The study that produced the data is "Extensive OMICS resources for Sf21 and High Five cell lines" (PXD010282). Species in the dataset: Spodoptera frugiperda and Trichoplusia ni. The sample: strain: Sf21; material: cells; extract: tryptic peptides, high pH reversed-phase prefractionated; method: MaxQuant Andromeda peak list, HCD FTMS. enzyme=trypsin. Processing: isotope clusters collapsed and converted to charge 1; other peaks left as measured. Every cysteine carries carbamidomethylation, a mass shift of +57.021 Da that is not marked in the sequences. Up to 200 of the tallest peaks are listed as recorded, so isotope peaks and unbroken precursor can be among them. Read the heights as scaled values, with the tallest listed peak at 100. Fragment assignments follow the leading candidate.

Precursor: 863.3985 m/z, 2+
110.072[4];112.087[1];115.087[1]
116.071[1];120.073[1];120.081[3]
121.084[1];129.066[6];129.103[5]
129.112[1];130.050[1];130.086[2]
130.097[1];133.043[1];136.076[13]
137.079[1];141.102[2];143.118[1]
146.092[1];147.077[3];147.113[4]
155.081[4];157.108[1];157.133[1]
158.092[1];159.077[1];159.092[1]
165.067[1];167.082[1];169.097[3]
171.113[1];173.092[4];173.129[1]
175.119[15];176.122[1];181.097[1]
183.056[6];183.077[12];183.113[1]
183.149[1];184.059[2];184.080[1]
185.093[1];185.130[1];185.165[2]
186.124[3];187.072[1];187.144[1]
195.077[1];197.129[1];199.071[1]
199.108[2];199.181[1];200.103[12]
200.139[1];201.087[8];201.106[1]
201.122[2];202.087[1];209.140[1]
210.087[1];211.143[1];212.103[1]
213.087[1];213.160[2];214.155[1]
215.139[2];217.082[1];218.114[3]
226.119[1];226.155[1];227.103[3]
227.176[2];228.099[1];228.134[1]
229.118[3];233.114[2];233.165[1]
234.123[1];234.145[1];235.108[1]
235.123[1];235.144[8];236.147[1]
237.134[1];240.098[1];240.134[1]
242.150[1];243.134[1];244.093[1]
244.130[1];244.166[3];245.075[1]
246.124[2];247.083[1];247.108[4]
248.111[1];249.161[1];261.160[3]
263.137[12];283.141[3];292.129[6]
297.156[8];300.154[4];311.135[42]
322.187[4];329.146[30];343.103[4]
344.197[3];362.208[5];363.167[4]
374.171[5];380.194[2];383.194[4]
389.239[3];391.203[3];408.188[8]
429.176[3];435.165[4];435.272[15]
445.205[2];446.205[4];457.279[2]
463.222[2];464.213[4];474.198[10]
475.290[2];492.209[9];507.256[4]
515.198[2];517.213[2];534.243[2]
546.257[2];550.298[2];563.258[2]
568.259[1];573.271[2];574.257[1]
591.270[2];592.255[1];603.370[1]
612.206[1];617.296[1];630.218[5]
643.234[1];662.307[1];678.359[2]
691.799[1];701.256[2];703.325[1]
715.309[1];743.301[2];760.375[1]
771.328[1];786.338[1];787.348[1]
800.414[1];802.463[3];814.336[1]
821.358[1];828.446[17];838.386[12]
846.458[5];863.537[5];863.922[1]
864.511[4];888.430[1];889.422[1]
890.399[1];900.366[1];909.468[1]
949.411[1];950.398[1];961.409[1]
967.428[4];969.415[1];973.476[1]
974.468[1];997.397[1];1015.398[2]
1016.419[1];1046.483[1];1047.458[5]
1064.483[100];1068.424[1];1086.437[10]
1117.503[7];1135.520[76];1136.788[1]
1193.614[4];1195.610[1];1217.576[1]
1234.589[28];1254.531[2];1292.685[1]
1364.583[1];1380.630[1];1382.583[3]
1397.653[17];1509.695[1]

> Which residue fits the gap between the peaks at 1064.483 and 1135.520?
Between the peaks lies a gap of 71.037, matching alanine (A), for which the residue mass is 71.037.

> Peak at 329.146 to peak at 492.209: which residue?
The gap equals 163.063 and corresponds to tyrosine (Y), which has a residue mass of 163.063.

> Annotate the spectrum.
imm. R-17 112.09 | imm. F 120.08 | imm. F+i 121.08 | imm. R 129.11 | imm. C(cam) 133.04 | imm. Y 136.08 | imm. Y+i 137.08 | int(AP-28) 141.10 | int(VA-28) 143.12 | y1-18 157.11 | y1-17 158.09 | int(AP) 169.10 | int(VA) 171.11 | a2 173.09 | y1 175.12 | y1+i 176.12 | b2-18 183.08 | int(PE-28) 199.11 | int(AQ) 200.10 | b2 201.09 | int(AQ)+i 201.11 | int(DI-28) 201.12 | int(PE) 227.10 | int(DI) 229.12 | int(IF-28) 233.17 | int(YV-28) 235.14 | int(YV-28)+i 236.15 | int(QD) 244.09 | int(IF) 261.16 | int(YV) 263.14 | int(QY) 292.13 | b3-18 311.14 | y2 322.19 | b3 329.15 | int(AQY) 363.17 | y3 435.27 | a4 464.21 | b4-18 474.20 | b4 492.21 | y4 550.30 | y9^2 568.26 | b5-18 573.27 | int(PECQD) 630.22 | y5 678.36 | int(PECQDI) 743.30 | y6-17 821.36 | y6 838.39 | y7-18 949.41 | y7-17 950.40 | y7 967.43 | y8-17 1047.46 | y8 1064.48 | y9-18 1117.50 | y9 1135.52 | y10 1234.59 | y11-17 1380.63 | y11 1397.65

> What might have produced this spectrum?
EAQYVAPECQDIFR (near certain)

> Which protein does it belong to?
4-hydroxybutyrate coenzyme A transferase (LOC118270393, A0A9R0EYQ1, Spodoptera frugiperda), residues 103 to 116 (not unique: other genes encoding it, 1).

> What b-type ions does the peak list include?
b2, b3 and b4.

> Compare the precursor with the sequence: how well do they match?
Taking 863.3987 as the calculated m/z, the error equals -0.2 ppm.